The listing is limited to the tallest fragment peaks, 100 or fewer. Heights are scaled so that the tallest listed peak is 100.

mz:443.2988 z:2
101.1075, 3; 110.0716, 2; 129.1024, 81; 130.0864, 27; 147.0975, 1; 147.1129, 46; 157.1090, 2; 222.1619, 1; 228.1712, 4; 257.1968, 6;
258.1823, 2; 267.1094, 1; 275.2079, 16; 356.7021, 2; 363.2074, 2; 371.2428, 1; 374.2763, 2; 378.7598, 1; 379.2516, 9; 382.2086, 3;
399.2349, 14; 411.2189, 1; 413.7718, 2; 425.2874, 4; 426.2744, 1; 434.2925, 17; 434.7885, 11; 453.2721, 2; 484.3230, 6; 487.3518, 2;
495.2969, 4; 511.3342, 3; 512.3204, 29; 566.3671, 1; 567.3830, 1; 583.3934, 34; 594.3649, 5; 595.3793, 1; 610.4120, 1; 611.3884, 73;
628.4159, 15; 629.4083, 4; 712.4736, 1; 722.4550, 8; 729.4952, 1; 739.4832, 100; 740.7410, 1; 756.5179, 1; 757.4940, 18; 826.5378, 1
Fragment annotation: 739.4832 -> b6 | 129.1024 -> y1-H2O | 611.3884 -> b5 | 147.1129 -> y1 | 583.3934 -> a5 | 512.3204 -> b4 | 130.0864 -> y1-NH3 | 434.2925 -> prec-H2O^2 | 275.2079 -> y2 | 399.2349 -> b3 | 434.7885 -> prec-NH3^2 | 722.4550 -> b6-NH3 | 257.1968 -> y2-H2O | 484.3230 -> a4 | 594.3649 -> b5-NH3 | 228.1712 -> VK internal | 495.2969 -> b4-NH3 | 101.1075 -> immonium K | 382.2086 -> b3-NH3 | 258.1823 -> y2-NH3 | 374.2763 -> y3 | 371.2428 -> a3
Peptide: RIEIVKK
Chance of being right: 50%
Next best: RIELVKK (confidence 50%)
I/L variants: identical fragment masses.

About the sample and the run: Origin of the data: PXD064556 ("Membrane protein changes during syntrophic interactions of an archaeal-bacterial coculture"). The study covers Nitratidesulfovibrio vulgaris str. Hildenborough and Methanococcus maripaludis S2. The proteins had been digested by trypsin. Acquisition details: instrument Orbitrap Exploris 480, fragmentation HCD.